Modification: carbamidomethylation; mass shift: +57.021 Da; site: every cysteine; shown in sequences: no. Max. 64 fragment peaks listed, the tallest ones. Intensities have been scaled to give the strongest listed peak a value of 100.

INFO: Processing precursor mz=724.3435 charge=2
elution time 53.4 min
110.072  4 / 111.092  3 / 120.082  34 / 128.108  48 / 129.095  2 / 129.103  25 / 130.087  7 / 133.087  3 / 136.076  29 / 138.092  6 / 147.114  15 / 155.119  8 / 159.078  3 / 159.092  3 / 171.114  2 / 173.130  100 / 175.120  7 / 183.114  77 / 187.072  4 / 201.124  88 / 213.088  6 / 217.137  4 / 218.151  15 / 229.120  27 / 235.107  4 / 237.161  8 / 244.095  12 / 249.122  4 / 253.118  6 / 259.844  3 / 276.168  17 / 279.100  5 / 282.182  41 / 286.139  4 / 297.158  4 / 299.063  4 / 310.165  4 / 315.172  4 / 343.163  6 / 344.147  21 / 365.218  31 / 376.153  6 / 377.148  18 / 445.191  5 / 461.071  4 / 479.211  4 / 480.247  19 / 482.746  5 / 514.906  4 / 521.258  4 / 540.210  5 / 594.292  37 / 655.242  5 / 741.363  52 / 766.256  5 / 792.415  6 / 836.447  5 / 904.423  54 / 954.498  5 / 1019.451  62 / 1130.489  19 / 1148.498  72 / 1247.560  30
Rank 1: VTVEDYFNDFAK (confidence 0.99)
Bond coverage: 10 of 11
Source protein: Exocyst complex component 3 (EXOC3, O60645)
Taxon: Homo sapiens
Precursor neutral mass: 1446.672 Da
Order taken from the database: V1-T2
Explained peaks:
mz,ion
120.082,immonium F
129.103,y1-18
130.087,y1-17
136.076,immonium Y
147.114,y1
173.130,a2
183.114,b2-18
201.124,b2
218.151,y2
229.120,int. VE
279.100,int. DY
282.182,b3-18
344.147,int. VED
365.218,y3
377.148,int. FND
480.247,y4
540.210,int. DYFN
594.292,y5
741.363,y6
904.423,y7
1019.451,y8
1130.489,y9-18
1148.498,y9
1247.560,y10

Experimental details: Derived from Homo sapiens. The spectra were recorded with HCD fragmentation.